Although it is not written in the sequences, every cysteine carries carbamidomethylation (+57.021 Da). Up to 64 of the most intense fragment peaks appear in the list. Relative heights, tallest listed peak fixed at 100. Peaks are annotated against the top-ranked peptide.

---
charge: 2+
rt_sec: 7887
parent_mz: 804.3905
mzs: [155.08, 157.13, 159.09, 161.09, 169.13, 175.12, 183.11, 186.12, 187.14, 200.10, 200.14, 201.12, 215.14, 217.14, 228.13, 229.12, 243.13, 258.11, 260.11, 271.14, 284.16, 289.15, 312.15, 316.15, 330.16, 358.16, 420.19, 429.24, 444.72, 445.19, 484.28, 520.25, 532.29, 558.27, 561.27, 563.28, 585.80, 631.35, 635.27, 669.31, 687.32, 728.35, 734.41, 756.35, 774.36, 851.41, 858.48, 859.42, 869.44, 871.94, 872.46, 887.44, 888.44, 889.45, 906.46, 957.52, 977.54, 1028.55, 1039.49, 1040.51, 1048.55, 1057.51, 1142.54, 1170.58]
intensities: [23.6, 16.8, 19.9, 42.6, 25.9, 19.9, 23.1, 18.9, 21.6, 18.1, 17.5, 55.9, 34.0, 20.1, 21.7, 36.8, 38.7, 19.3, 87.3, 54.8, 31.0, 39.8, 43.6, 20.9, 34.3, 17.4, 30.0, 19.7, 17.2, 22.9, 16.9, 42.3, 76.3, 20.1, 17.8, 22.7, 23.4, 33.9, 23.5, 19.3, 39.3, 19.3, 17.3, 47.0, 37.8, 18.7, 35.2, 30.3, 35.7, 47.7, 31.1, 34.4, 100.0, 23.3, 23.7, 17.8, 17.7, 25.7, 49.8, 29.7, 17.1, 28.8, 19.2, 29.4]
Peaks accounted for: 161.09 (y2), 289.15 (y3), 420.19 (y4), 201.12 (b2), 330.16 (b3), 429.24 (b4), 558.27 (b5), 687.32 (b6), 774.36 (b7), 887.44 (b8), 271.14 (y3-H2O), 183.11 (b2-H2O), 312.15 (b3-H2O), 669.31 (b6-H2O), 756.35 (b7-H2O), 869.44 (b8-H2O), 1057.51 (b10-H2O), 1170.58 (b11-H2O), 316.15 (int. SEV), 358.16 (int. EVE), 445.19 (int. SEVE)
Ranked matches:
1) LSEVEESISTLMQAA, 99%
Mods: none
Theoretical neutral mass: 1606.7760 Da
Bond coverage: 10 of 14
Source protein: COMM domain-containing protein 1 (Commd1, G3HDR1)
Protein positions: 174-188
Species: Cricetulus griseus
Measured neutral mass: 1606.766 Da

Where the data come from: The sample was obtained from Cricetulus griseus. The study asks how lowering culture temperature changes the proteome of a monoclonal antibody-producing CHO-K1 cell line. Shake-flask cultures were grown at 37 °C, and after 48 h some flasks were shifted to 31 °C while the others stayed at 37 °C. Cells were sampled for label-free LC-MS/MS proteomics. Recorded for this sample: strain: CHO-K1 (monoclonal antibody producing); material: cells; medium: SFM-II; treatment: temperature shift to 31 °C. For digestion, trypsin was used. Run on Orbitrap Eclipse, fragmented with HCD.